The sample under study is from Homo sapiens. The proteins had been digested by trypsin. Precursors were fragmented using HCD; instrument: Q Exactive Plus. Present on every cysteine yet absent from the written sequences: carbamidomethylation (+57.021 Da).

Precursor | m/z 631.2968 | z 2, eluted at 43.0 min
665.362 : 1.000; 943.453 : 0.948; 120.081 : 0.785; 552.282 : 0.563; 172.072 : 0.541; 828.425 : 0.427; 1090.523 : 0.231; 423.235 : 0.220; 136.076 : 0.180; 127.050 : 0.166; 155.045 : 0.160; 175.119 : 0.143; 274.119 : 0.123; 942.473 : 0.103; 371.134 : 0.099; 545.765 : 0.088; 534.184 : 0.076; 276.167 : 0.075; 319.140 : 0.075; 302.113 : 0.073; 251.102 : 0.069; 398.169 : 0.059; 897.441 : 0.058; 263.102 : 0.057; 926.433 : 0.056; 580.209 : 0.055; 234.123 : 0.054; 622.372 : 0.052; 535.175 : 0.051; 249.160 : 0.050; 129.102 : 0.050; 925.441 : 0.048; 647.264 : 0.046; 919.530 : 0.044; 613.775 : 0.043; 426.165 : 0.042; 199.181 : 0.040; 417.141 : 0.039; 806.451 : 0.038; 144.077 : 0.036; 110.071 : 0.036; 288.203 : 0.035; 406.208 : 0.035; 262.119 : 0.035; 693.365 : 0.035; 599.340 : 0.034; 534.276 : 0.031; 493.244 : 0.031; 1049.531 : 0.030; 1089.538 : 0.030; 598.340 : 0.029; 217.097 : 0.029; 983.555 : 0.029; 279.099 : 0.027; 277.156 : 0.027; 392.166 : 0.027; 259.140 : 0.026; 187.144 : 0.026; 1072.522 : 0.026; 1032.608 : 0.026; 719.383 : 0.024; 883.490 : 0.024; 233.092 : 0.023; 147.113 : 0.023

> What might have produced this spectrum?
GNFN(+0.98)YIEFTR
Probability: 0.99
Other candidates: none in contention

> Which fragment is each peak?
imm F (120.081), imm Y (136.076), a2 (144.077), b2-NH3 (155.045), b2 (172.072), y1 (175.119), internal NF-CO (234.123), internal YI-CO (249.160), internal N(+0.98)Y-CO (251.102), y2-NH3 (259.140), internal NF (262.119), internal FN(+0.98) (263.102), y2 (276.167), internal YI (277.156), internal N(+0.98)Y (279.099), b3-NH3 (302.113), b3 (319.140), y3-NH3 (406.208), b4-NH3 (417.141), y3 (423.235), internal FN(+0.98)Y (426.165), y8²⁺ (545.765), y4 (552.282), b5-NH3 (580.209), y5 (665.362), y6 (828.425), y7-H2O (925.441), y7-NH3 (926.433), y7 (943.453), y8 (1090.523)

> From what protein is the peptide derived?
Myosin regulatory light chain 12A (MYL12A, P19105), residues 151 to 160; the same sequence is also encoded elsewhere (other genes: 1).

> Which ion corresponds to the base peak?
The peak at m/z 665.362 belongs to y5, i.e. the last 5 residues (IEFTR), charge 1+.